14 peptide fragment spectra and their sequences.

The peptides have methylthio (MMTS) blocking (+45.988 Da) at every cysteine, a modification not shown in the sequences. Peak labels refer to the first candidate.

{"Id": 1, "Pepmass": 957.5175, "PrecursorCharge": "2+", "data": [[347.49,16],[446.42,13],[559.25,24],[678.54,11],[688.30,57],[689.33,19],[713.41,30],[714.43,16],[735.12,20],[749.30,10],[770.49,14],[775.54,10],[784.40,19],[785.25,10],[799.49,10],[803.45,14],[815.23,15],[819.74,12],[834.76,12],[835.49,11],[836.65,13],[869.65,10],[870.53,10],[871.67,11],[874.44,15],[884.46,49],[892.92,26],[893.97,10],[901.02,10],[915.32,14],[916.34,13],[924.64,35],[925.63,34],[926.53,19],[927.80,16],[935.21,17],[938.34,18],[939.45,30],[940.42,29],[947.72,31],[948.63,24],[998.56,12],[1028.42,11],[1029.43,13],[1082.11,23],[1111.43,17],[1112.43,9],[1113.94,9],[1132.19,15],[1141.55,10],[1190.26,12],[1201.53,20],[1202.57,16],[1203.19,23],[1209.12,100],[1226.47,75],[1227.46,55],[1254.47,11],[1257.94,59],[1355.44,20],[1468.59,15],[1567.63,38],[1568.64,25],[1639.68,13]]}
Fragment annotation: y5 (559.25), y6 (688.30), y7 (803.45), y10 (1201.53), y15^2 (901.02), b6 (713.41), b9 (1111.43), b10 (1226.47), b11 (1355.44), b12 (1468.59), b13 (1567.63), b15^2 (884.46), y8-NH3 (915.32), y9-NH3 (1028.42), y6 isotope (689.33), b6 isotope (714.43), b9 isotope (1112.43), y10 isotope (1202.57), b10 isotope (1227.46), b13 isotope (1568.64)
Best hit: LQKEVDRLEDELVAEK
Confidence in the match: very strong, 99%

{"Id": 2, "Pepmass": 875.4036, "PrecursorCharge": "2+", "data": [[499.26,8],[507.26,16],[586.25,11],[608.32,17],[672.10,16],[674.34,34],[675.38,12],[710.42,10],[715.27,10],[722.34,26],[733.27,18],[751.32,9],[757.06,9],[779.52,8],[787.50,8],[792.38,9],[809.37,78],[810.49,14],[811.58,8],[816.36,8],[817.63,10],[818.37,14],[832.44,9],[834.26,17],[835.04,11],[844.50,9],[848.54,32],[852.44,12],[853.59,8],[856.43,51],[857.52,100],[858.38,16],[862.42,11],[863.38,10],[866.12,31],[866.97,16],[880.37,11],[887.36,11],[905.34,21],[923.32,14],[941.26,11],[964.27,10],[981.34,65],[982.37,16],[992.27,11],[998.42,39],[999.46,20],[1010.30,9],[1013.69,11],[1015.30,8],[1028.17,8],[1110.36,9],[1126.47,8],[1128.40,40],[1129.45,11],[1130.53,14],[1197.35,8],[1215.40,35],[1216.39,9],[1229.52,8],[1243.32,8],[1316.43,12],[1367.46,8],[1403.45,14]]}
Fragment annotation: y4 (507.26), y5 (608.32), y6 (722.34), y7 (809.37), y8 (880.37), y9 (981.34), y10 (1128.40), y11 (1215.40), y12 (1316.43), y13 (1403.45), b10 (941.26), b11 (1028.17), b13 (1243.32), y7-NH3 (792.38), y11-H2O (1197.35), y15-H2O^2 (779.52), b8-H2O (751.32), b9-H2O (852.44), b10-H2O (923.32), b11-H2O (1010.30), p-H2O^2 (866.12), y7 isotope (810.49), b9-H2O isotope (853.59), y9 isotope (982.37), y10 isotope (1129.45), y11 isotope (1216.39)
Best hit: SSTASTSFTASNTFNAR
Confidence in the match: very strong, 99%

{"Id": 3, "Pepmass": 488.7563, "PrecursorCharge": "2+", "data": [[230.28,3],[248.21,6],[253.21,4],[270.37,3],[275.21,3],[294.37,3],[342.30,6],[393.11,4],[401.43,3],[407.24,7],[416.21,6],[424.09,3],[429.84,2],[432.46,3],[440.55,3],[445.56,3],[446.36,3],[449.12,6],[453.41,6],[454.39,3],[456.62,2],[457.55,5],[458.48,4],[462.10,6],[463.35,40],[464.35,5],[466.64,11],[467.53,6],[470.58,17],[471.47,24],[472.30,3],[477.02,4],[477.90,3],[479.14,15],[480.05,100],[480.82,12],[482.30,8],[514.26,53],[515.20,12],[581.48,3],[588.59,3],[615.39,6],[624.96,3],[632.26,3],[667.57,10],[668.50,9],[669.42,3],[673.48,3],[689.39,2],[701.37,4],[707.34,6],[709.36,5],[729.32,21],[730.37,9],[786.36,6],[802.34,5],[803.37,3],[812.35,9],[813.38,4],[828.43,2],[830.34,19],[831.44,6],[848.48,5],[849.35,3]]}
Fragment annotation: y2 (248.21), y4 (463.35), y6 (707.34), b4 (514.26), b5 (615.39), b6 (729.32), b7 (830.34), y6-H2O (689.39), b2-NH3 (253.21), b7-H2O (812.35), p-H2O^2 (480.05), y4 isotope (464.35), b4 isotope (515.20), b6 isotope (730.37), b7 isotope (831.44)
Best hit: IREDTNTK
Confidence in the match: very strong, 99%

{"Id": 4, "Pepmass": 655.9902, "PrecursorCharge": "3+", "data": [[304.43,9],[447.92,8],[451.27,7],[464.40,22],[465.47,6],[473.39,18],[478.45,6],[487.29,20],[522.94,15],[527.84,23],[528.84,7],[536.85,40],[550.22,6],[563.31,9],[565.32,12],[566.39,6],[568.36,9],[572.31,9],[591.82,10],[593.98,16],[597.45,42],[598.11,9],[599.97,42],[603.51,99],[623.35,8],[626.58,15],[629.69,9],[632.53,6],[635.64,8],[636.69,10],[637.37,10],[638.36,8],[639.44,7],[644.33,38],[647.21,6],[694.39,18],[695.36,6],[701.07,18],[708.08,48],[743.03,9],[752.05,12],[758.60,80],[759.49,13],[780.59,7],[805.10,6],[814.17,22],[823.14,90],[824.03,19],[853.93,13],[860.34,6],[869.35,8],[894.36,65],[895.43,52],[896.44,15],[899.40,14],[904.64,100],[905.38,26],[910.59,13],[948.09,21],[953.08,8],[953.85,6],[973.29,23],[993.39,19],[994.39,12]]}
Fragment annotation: y5 (565.32), y6 (694.39), y8 (894.36), y9 (993.39), y13^2 (708.08), y14^2 (758.60), y16^2 (904.64), y16^3 (603.51), y17^2 (948.09), y17^3 (632.53), b4 (451.27), b8 (860.34), b9 (973.29), b9^2 (487.29), b10^2 (536.85), b11^2 (572.31), b12^2 (636.69), b14^2 (752.05), b15^2 (780.59), b16^2 (853.93), b17^2 (910.59), b10-H2O^2 (527.84), b11-H2O^2 (563.31), y7 or y15^2 (823.14), y5 isotope (566.39), y6 isotope (695.36), y9 isotope (994.39)
Best hit: ASYETGNHIVAEETGFLK
Confidence in the match: very strong, 99%

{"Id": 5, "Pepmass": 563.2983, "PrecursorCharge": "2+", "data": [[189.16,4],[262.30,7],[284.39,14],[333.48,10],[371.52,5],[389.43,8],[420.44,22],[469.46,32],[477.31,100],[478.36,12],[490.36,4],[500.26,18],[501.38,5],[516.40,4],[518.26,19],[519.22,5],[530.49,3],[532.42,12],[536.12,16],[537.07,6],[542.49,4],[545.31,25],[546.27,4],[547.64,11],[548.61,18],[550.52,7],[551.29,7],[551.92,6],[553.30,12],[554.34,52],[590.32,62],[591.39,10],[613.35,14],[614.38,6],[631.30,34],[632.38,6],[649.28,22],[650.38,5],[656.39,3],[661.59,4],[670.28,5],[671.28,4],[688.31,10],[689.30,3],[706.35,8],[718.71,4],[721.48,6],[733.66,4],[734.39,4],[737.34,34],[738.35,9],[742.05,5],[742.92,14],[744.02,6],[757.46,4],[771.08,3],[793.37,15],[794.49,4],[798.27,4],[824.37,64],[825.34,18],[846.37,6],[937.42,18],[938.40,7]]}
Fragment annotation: y5 (477.31), y6 (590.32), y7 (737.34), y8 (824.37), y9 (937.42), y9^2 (469.46), b2 (189.16), b5 (536.12), b6 (649.28), b7 (706.35), b8 (793.37), b5-H2O (518.26), b6-H2O (631.30), b7-H2O (688.31), b9-H2O (846.37), p-H2O^2 (554.34), y5 isotope (478.36), b5-H2O isotope (519.22), b5 isotope (537.07), y6 isotope (591.39), b6-H2O isotope (632.38), b6 isotope (650.38), b7-H2O isotope (689.30), y7 isotope (738.35), b8 isotope (794.49), y8 isotope (825.34), y9 isotope (938.40)
Best hit: TSISFIGSASR
Confidence in the match: very strong, 99%

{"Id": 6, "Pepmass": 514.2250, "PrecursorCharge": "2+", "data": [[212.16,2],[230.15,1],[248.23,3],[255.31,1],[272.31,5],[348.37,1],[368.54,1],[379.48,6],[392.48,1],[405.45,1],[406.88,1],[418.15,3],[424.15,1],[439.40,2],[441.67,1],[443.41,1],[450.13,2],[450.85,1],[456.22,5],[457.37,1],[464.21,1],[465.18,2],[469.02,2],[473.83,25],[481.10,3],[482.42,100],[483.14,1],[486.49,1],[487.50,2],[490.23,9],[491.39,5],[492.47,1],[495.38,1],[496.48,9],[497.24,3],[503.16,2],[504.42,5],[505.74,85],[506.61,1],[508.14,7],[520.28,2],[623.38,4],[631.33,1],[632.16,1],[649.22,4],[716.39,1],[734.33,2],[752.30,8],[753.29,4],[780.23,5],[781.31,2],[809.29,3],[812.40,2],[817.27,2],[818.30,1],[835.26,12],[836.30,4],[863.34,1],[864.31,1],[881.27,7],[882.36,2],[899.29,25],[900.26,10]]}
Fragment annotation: y4 (508.14), y5 (623.38), y7 (899.29), b4 (520.28), b5 (649.22), b6 (780.23), y4-H2O (490.23), b4-NH3 (503.16), b6 isotope (781.31), y7 isotope (900.26)
Best hit: KM[Oxidation]EDEMTK
Confidence in the match: very strong, 99%

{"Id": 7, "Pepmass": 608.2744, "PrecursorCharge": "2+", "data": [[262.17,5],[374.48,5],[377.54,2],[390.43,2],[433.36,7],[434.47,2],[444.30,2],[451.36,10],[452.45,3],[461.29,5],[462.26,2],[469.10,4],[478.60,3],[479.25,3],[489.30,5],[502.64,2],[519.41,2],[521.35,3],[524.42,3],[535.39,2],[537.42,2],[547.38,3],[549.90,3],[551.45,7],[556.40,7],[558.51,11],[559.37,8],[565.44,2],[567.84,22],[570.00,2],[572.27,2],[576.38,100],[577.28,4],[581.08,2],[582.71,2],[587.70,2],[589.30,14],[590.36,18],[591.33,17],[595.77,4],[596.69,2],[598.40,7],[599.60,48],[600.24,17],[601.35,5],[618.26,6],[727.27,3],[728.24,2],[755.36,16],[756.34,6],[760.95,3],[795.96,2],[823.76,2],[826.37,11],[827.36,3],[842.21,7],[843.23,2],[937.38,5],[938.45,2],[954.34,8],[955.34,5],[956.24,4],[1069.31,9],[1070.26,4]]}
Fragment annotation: y4 (489.30), y5 (618.26), y6 (755.36), y7 (826.37), y8 (954.34), b2 (262.17), b4 (461.29), b5 (598.40), b6 (727.27), b7 (842.21), b9 (1069.31), y8-NH3 (937.38), p-H2O^2 (599.60), b4 isotope (462.26), b6 isotope (728.24), y6 isotope (756.34), y7 isotope (827.36), b7 isotope (843.23), y8 isotope (955.34), b9 isotope (1070.26)
Best hit: NM[Oxidation]QAHEDNIK
Confidence in the match: very strong, 99%

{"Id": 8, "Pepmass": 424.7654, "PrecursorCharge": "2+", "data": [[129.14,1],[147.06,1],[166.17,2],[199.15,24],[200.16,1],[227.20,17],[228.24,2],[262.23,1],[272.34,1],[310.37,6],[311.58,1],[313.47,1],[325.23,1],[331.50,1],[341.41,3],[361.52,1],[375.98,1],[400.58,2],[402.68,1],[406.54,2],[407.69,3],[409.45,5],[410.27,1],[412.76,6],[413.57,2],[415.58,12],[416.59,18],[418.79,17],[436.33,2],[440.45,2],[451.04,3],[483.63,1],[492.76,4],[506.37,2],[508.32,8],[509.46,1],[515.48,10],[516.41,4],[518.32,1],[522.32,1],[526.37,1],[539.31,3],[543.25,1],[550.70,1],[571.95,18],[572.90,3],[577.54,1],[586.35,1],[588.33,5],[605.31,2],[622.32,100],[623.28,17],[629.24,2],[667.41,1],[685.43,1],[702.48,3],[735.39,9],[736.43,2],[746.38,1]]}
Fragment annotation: y2 (310.37), y3 (409.45), y4 (508.32), y5 (622.32), y6 (735.39), b2 (227.20), b3 (341.41), b4 (440.45), b5 (539.31), b6 (702.48), a2 (199.15), p-H2O^2 (415.58), p-NH3^2 (416.59), y3 isotope (410.27), y4 isotope (509.46), y5 isotope (623.28), y6 isotope (736.43)
Best hit: LLNVVYK
Confidence in the match: very strong, 99%

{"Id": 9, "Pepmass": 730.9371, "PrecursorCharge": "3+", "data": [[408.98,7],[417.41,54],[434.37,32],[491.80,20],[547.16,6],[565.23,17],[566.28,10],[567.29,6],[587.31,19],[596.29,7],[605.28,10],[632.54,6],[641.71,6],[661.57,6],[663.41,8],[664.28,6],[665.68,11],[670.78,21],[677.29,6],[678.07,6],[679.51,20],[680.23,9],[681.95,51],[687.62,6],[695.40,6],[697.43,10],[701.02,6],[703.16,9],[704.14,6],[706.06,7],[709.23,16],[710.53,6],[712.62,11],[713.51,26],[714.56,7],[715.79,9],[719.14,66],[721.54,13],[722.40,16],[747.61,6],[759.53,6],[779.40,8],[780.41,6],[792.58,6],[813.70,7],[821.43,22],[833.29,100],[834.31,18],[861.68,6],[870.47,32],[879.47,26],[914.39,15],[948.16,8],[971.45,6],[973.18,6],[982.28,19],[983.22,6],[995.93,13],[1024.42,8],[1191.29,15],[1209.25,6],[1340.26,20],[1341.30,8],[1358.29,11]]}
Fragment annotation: y4 (434.37), y5 (565.23), y8 (833.29), y8^2 (417.41), y9 (982.28), y9^2 (491.80), y16^2 (821.43), y17^2 (914.39), y18^2 (995.93), b11 (1209.25), b11^2 (605.28), b12 (1358.29), b15^2 (813.70), b16^2 (879.47), y5-H2O (547.16), b11-H2O^2 (596.29), b12-H2O^2 (670.78), b16-H2O^2 (870.47), b13-H2O^2 or y7-NH3 (719.14), y8 isotope (834.31), y9 isotope (983.22)
Best hit: EAYWGHASGTCCPGNMGSDR
Confidence in the match: very strong, 99%

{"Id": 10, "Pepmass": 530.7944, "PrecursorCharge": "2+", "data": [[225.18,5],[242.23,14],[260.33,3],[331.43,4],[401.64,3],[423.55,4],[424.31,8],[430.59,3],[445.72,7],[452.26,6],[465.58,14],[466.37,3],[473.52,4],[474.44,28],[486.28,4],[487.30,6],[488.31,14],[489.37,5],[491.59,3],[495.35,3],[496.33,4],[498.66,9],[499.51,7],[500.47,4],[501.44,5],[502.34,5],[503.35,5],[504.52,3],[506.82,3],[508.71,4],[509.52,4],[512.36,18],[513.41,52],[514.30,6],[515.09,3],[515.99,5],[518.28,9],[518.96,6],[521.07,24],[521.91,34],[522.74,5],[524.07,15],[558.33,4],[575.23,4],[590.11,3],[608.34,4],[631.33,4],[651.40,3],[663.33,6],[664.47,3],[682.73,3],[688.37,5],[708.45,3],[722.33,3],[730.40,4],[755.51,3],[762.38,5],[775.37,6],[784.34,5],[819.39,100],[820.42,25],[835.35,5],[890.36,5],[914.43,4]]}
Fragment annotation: y2 (260.33), y3 (331.43), y5 (501.44), y8 (819.39), y9^2 (474.44), b2 (242.23), b7 (730.40), b9 (914.43), b2-NH3 (225.18), b8-NH3 (784.34), p-H2O^2 (521.91), y8 isotope (820.42)
Best hit: IQGNM[Oxidation]GLALK
Confidence in the match: very strong, 99%

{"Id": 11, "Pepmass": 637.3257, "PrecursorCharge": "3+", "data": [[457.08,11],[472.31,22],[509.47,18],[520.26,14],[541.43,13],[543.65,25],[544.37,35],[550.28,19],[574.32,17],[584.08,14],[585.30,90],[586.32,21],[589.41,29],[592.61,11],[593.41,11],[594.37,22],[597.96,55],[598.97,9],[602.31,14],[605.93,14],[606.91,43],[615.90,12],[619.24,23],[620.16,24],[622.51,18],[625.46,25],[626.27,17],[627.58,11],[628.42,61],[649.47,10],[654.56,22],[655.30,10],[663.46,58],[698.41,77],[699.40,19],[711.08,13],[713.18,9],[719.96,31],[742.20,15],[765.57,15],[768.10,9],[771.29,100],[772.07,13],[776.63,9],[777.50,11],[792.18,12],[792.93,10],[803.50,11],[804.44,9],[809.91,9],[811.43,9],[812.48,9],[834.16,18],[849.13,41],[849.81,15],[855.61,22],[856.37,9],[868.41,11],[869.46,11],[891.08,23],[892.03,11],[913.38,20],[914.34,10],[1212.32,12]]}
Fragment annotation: y4 (472.31), y5 (585.30), y6 (698.41), y7 (811.43), y8^2 (457.08), b9^2 (550.28), b10^2 (606.91), b11^2 (663.46), b12^2 (719.96), b14^2 (834.16), b10-H2O^2 (597.96), y5 isotope (586.32), y6 isotope (699.40)
Best hit: FKNENDSYTLIINNPK
Confidence in the match: strong, 90%

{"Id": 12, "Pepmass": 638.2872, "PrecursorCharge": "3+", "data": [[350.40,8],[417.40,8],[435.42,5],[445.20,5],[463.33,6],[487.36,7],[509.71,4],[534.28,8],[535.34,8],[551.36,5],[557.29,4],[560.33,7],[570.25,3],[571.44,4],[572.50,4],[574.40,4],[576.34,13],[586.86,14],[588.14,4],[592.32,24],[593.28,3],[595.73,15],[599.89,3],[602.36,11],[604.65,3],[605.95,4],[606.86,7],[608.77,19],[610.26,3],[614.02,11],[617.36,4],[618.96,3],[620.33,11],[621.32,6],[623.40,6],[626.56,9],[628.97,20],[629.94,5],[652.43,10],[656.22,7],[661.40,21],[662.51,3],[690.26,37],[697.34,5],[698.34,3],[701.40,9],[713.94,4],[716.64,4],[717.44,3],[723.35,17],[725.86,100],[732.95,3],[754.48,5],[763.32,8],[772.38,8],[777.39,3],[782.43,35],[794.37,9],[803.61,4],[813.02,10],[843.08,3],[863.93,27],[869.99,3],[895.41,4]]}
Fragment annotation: y4 (487.36), y5 (602.36), y6 (701.40), y7 (772.38), y11^2 (608.77), y12^2 (690.26), y13^2 (725.86), y14^2 (782.43), y15^2 (863.93), b4 (463.33), b5 (534.28), b6 (697.34), b6 isotope (698.34)
Best hit: ADYIAYGHTCAVDPWGK
Confidence in the match: strong, 90%

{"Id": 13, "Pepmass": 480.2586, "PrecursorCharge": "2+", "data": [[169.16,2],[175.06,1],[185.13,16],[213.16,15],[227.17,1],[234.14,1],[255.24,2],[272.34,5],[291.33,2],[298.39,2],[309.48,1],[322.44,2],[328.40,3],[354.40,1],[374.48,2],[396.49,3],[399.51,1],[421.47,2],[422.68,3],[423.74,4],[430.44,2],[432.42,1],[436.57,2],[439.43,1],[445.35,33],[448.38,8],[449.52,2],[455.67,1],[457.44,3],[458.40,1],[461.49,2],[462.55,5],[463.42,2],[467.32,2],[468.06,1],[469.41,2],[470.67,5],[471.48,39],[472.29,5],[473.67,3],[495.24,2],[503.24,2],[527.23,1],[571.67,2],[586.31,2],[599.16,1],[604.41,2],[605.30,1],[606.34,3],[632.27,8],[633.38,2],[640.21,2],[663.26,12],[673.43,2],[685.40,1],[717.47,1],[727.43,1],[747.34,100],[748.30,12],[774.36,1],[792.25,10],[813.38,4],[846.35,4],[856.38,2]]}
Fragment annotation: y4 (503.24), y5 (632.27), y6 (747.34), y7 (846.35), y7^2 (423.74), b2 (213.16), b5 (586.31), b7 (813.38), a2 (185.13), p-H2O^2 (471.48), y5 isotope (633.38), y6 isotope (748.30)
Best hit: LVDEEVQK
Confidence in the match: strong, 90%

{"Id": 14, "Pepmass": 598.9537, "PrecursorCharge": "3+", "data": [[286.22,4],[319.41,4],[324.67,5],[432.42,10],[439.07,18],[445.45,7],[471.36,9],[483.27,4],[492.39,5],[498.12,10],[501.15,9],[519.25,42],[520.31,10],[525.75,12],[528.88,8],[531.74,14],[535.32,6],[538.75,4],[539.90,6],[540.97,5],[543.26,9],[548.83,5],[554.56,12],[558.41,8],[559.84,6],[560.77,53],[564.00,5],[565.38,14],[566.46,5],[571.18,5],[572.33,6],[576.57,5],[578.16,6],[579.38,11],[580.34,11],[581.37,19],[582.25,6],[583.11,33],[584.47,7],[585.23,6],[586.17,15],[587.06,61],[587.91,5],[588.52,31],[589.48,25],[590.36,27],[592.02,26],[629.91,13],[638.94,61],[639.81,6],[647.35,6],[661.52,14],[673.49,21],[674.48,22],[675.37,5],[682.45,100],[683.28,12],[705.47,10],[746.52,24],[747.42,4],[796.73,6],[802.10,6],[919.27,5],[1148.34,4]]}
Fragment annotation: y6 (647.35), y8^2 (439.07), y10^2 (539.90), y11^2 (590.36), y14^2 (746.52), y14^3 (498.12), y16^3 (560.77), b9 (919.27), b11 (1148.34), y11-H2O^2 (581.37), y4 or b4 (432.42), b5-H2O or y5-H2O (501.15), y5 or b5 (519.25), b12-H2O^2 or y12-H2O^2 (629.91), y12^2 or b12^2 (638.94), b13-H2O^2 or y13-H2O^2 (673.49), y13^2 or b13^2 (682.45)
Best hit: DSTKSPTSDNDKSLGSR
Confidence in the match: very strong, 99%

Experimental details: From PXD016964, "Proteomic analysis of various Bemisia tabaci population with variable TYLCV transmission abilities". Biological source: Bemisia tabaci. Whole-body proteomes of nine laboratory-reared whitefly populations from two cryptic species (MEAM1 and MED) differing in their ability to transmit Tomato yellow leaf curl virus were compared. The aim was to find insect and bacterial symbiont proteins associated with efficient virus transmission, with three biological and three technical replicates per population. Adults ground in liquid nitrogen, TCA-acetone precipitation, urea solubilisation, DTT reduction, MMTS blocking, trypsin digestion, SPE desalting; nanoLC C18 on LTQ Orbitrap Velos, top-10 DDA, triplicate injections with blanks. Experimental condition: material: whole adult insects; medium: cotton seedlings. The peptides result from digestion with trypsin. Mass spectrometer used: LTQ Orbitrap Velos. Low-resolution MS/MS; allow 0.5 m/z on fragment masses.